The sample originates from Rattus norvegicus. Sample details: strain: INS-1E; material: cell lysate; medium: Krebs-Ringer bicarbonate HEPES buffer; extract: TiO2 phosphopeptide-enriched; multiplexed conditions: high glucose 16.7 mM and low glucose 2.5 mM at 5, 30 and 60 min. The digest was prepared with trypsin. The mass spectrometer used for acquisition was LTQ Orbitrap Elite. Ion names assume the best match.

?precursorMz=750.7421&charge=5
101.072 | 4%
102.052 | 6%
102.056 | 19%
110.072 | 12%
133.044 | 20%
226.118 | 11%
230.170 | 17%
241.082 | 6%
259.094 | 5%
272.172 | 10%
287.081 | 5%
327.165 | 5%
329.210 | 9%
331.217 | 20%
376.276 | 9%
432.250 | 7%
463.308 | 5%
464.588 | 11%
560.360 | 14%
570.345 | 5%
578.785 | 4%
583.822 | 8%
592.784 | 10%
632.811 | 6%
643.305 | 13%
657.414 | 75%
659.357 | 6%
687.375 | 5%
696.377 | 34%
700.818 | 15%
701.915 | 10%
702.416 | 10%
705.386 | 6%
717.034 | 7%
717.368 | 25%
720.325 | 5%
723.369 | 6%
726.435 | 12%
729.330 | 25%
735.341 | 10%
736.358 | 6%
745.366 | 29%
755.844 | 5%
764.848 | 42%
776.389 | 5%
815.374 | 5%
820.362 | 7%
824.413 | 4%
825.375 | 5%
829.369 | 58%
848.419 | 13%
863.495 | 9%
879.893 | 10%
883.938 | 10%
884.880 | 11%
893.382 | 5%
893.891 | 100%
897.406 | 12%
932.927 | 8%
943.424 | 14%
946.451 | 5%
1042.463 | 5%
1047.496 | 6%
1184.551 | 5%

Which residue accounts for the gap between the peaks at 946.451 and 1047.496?
Observed 101.045, residue mass 101.048, matched to threonine (T).

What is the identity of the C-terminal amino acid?
Residue: lysine (K).

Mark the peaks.
imm(Q) = 101.07, imm(E) = 102.06, imm(H) = 110.07, imm(C(cam)) = 133.04, internal PQ = 226.12, intact tag = 230.17, internal EE-H2O = 241.08, internal EE = 259.09, y3-NH3²⁺ = 272.17, internal PQT = 327.17, y4²⁺ = 329.21, b1 = 331.22, y1 = 376.28, y6-H3PO4²⁺ = 432.25, y2 = 463.31, y3 = 560.36, b4 = 570.35, y9-H3PO4²⁺ = 583.82, b9²⁺ = 592.78, y9²⁺ = 632.81, b10²⁺ = 643.31, y4 = 657.41, y11-H3PO4²⁺ = 696.38, b11²⁺ = 700.82, b12-H2O²⁺ = 720.33, y5-H3PO4 = 726.44, b12²⁺ = 729.33, y11-H2O²⁺ = 736.36, y11²⁺ = 745.37, b13-H2O²⁺ = 755.84, b13²⁺ = 764.85, y12-H3PO4²⁺ = 776.39, b14-H2O²⁺ = 820.36, y5 = 824.41, y12²⁺ = 825.38, b14²⁺ = 829.37, y14-H3PO4²⁺ = 848.42, y6-H3PO4 = 863.50, y15-H3PO4²⁺ = 883.94, b15-H2O²⁺ = 884.88, b15²⁺ = 893.89, y14²⁺ = 897.41, y15²⁺ = 932.93, b16²⁺ = 943.42, b7 = 946.45, b8 = 1047.50, b9 = 1184.55

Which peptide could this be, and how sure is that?
(+229.16)-TPAASEC(+57.02)THTDGAEEVAGSC(+57.02)PQTTTHS(+79.97)PPSK(+229.16) (99%)